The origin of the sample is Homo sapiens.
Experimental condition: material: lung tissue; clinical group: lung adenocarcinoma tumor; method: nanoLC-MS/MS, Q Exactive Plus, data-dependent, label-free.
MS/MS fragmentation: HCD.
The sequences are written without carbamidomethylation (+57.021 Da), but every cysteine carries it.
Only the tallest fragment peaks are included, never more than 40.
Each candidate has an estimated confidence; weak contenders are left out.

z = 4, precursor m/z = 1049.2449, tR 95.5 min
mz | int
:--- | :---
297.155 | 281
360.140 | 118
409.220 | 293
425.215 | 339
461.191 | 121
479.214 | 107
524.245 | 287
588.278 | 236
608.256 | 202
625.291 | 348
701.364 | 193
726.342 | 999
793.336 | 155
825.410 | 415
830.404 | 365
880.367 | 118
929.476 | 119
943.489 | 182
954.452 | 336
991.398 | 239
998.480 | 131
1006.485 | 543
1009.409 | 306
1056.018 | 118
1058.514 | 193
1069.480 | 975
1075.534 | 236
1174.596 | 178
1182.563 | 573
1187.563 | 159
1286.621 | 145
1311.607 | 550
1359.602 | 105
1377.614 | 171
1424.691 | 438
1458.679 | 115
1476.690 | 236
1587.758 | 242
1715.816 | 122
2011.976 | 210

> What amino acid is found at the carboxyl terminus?
Arginine, written R.

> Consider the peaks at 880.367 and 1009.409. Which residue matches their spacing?
The peaks are 129.042 apart, matching glutamate (E) with residue mass 129.043.

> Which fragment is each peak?
409.220 → y3
524.245 → y4
625.291 → y5
726.342 → y6
825.410 → y7
954.452 → y8
1069.480 → y9
1182.563 → y10
1311.607 → y11
1424.691 → y12
1587.758 → y13
1715.816 → y14
2011.976 → y17
1006.485 → y17^2
1056.018 → y18^2
479.214 → b4
608.256 → b5
793.336 → b7
880.367 → b8
1009.409 → b9
1377.614 → b13
1476.690 → b14
991.398 → b9-18
1359.602 → b13-18
1458.679 → b14-18
297.155 → internal PAQ
360.140 → internal TEE
425.215 → internal PAQQ
461.191 → internal TTEE
588.278 → internal PAQQY
701.364 → internal PAQQYL

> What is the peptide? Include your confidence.
SIYDEGQSEPLTGVFTTEEVPAQQYLEIDEVTTDSFR
Confidence in the match: 0.99